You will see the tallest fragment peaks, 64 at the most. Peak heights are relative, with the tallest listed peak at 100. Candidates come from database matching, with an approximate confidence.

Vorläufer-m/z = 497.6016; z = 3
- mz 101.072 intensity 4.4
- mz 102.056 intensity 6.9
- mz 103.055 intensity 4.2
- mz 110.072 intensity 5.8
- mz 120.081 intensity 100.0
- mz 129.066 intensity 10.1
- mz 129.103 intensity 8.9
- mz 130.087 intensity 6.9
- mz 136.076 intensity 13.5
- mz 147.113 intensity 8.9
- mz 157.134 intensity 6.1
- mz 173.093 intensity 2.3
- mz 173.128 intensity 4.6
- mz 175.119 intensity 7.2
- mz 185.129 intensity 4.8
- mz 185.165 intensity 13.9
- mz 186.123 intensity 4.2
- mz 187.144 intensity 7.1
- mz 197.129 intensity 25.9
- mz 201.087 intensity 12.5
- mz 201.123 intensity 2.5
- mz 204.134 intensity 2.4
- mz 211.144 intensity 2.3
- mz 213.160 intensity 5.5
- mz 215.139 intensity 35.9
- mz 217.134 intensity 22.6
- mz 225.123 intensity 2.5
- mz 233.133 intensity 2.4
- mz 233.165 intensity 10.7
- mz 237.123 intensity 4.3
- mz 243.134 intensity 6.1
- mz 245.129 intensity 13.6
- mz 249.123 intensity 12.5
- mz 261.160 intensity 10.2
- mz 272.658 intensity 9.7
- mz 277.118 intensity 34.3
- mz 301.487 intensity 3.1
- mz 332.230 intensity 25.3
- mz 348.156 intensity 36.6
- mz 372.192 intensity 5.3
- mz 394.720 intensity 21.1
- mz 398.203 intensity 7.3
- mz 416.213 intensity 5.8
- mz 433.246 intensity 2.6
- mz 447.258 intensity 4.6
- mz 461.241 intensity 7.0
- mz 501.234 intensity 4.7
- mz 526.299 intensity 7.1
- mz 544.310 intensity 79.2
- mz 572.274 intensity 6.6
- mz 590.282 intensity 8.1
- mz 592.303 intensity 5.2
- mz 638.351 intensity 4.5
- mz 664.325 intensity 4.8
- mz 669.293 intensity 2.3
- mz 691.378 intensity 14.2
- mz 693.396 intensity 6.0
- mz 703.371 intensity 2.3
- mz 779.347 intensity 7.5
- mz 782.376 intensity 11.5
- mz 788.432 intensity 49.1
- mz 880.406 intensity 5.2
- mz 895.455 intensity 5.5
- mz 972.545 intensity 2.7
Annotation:
147.113 y1
332.230 y2
447.258 y3
544.310 y4
272.658 y4(2+)
691.378 y5
788.432 y6
394.720 y6(2+)
972.545 y8
243.134 b2
590.282 b5
703.371 b6
129.103 y1-H2O
130.087 y1-NH3
526.299 y4-H2O
225.123 b2-H2O
372.192 b3-H2O
501.234 b4-H2O
572.274 b5-H2O
102.056 a1
215.139 a2
157.134 internal-AL-CO
173.093 internal-EA-CO
185.129 internal-AL
201.087 internal-EA
211.144 internal-LP
217.134 internal-PF-CO
233.165 internal-IF-CO
245.129 internal-PF
249.123 internal-FE-CO
261.160 internal-IF
277.118 internal-FE
348.156 internal-FEA
398.203 internal-PDK[+57.0215]
461.241 internal-IFEA
120.081 Imm-F
Proposed peptides:
1) EIFEALPFPDK[+57.0215]K (confidence 75%)
2) something unlisted (confidence 25%)

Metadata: Sample details: organism: Gallus gallus; fraction: high-pH fraction 7. enzyme=trypsin. Instrument used: Q Exactive. Fragmentation used: HCD.